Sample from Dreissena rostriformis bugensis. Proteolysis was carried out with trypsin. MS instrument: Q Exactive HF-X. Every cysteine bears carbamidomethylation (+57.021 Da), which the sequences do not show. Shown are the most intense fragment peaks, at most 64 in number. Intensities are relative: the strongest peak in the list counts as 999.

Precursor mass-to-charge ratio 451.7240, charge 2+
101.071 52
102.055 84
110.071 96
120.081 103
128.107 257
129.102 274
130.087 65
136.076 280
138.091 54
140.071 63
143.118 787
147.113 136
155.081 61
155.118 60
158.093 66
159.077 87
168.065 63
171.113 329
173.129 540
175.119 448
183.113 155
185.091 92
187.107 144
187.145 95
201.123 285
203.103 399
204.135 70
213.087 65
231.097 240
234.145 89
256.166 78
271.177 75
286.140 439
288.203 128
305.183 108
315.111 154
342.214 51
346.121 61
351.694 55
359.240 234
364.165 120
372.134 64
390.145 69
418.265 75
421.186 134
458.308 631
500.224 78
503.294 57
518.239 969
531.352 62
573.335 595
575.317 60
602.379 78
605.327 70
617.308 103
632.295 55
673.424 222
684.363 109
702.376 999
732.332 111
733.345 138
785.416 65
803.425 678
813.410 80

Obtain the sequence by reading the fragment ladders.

The precursor, m/z 451.7240 with charge state 2+, has neutral mass 901.433 Da.

y-ion series, C-terminus onward, starting at 19.018 (water plus a proton):
y1 147.113: +128.095 = K
y2 204.135: +57.022 = G
y3 364.165: +160.030 = C(+57.02)
y4 421.186: +57.021 = G
y5 518.239: +97.053 = P
y6 617.308: +99.069 = V
y7 732.332: +115.024 = D
From: last y ion; to: whole peptide (MH+); difference: 170.11 = perhaps A + V, or G + L/I (order unknown)

b fragments, read from the N-terminus, starting with one proton (1.007):
b2 171.113: +170.106 = perhaps A + V, or G + L/I (order unknown)
b3 286.140: +115.027 = D

Combined: [gap 170.106]DVPGCGK. These steps give only the mass of each gap.

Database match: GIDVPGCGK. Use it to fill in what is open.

Gap 170.106 -> GI (170.106)
The peptide's calculated mass is 901.433 Da.

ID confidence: 0.99
Peak assignments: [(147.11, "y1"), (204.14, "y2"), (364.17, "y3"), (421.19, "y4"), (518.24, "y5"), (617.31, "y6"), (732.33, "y7"), (171.11, "b2"), (286.14, "b3"), (129.10, "y1-H2O"), (130.09, "y1-NH3"), (187.11, "y2-NH3"), (143.12, "a2"), (315.11, "PGC internal"), (372.13, "PGCG internal")]
Probable second peptide in the scan: TEAALLASK [z=2] - b2 231.10, y2 234.15, y3 305.18, y4 418.27, y5 531.35, y7 673.42